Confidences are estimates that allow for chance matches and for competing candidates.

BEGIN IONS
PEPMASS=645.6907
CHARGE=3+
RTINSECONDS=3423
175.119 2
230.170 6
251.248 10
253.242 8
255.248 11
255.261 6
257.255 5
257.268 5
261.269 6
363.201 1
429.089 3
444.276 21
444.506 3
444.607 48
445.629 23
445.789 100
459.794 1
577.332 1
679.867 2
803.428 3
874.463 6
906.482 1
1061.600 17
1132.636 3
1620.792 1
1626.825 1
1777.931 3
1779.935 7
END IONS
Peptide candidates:
* (tmt)-SK(tmt)NSADAPETITSR | high, 90%
Mods: a TMT 6/10/11-plex tag on the N-terminus and a TMT 6/10/11-plex tag on K2 | Molecular formula: C75[13C]8H141N21[15N]2O29 | Calculated monoisotopic mass: 1934.0475 Da | Explained intensity: 14% | Bonds covered: 5 of 13 | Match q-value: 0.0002 | Species: Cyprinodon variegatus | Neutral mass: 1934.050 Da | Order not shown by the fragments: S1-D6, P8-E9, T10-I11, T12-S13
Fragment annotation: 175.12 [y1], 230.17 [whole tag], 363.20 [y3], 577.33 [y5], 679.87 [b9++], 803.43 [y7], 874.46 [y8], 1061.60 [b6], 1132.64 [b7]

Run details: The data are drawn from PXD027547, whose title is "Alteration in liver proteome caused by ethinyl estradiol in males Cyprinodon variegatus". Taxonomy: Cyprinodon variegatus. Experimental condition: run type: fraction series; material: liver; sex: male; TMT mix: 5 ethinyl estradiol 100 ng/L pools and 5 solvent control (DMSO) pools; time: 7 days exposure. The digestion used trypsin. The mass spectrometer used for acquisition was LTQ Orbitrap Elite.